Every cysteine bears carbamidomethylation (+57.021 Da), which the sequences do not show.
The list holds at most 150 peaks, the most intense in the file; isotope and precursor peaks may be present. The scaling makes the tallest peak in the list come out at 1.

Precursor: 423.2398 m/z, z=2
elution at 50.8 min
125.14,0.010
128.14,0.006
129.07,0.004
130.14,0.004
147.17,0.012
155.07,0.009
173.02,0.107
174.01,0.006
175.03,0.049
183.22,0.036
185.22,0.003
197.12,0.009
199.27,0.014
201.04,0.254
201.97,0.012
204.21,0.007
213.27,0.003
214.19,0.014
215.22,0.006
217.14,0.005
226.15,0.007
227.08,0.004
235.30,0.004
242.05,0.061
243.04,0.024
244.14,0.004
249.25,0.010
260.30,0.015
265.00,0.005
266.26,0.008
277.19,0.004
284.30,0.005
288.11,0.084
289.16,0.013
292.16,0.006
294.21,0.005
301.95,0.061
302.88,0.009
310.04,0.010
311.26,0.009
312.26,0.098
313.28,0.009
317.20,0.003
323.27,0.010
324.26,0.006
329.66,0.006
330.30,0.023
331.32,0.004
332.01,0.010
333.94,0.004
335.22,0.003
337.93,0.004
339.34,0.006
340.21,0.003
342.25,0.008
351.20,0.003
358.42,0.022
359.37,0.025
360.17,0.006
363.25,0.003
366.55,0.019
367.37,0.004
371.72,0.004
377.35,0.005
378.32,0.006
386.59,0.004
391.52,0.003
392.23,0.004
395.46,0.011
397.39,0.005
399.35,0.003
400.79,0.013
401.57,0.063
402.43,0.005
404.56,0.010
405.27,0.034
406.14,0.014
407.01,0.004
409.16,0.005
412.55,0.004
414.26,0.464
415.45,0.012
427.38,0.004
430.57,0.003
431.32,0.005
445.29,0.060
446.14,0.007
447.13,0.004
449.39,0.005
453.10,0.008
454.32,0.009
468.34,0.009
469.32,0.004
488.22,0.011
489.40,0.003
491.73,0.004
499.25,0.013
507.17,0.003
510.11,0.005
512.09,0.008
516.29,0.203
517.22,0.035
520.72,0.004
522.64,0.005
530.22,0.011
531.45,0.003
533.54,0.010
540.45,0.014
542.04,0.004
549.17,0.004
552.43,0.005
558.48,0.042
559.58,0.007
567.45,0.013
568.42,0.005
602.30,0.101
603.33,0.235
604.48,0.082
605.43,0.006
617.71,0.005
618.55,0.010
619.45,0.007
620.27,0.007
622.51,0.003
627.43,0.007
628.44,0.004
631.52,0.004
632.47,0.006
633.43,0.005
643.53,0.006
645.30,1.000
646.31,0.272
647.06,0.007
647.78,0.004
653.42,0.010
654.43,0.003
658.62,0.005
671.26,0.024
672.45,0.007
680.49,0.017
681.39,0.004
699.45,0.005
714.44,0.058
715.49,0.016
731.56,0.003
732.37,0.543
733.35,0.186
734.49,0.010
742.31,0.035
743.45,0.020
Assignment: ISEDIIR [high, 99%]
Calculated monoisotopic mass: 844.4654 Da
Precursor error: -0.5 ppm
Protein's organism: Thermaerobacillus caldiproteolyticus
Neutral mass: 844.465 Da
Marked peaks: 645.30 [y5]; 732.37 [y6]; 414.26 [parent-18(2+)]; 646.31 [y5 isotope]; 201.04 [b2]; 516.29 [y4]; 733.35 [y6 isotope]; 173.02 [a2]; 312.26 [b3-18]; 288.11 [y2]; 445.29 [b4]; 714.44 [y6-18]; 175.03 [y1]; 558.48 [b5]; 183.22 [b2-18]; 517.22 [y4 isotope]; 671.26 [b6]; 330.30 [b3]; 715.49 [y6-18 isotope]; 446.14 [b4 isotope]; 672.45 [b6 isotope]; 559.58 [b5 isotope]

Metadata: In terms of species, the sample is from Thermaerobacillus caldiproteolyticus. Peptides were generated by digestion with trypsin. Which instrument and fragmentation? LTQ Orbitrap Elite and CID. Low-resolution MS/MS; allow 0.5 m/z on fragment masses.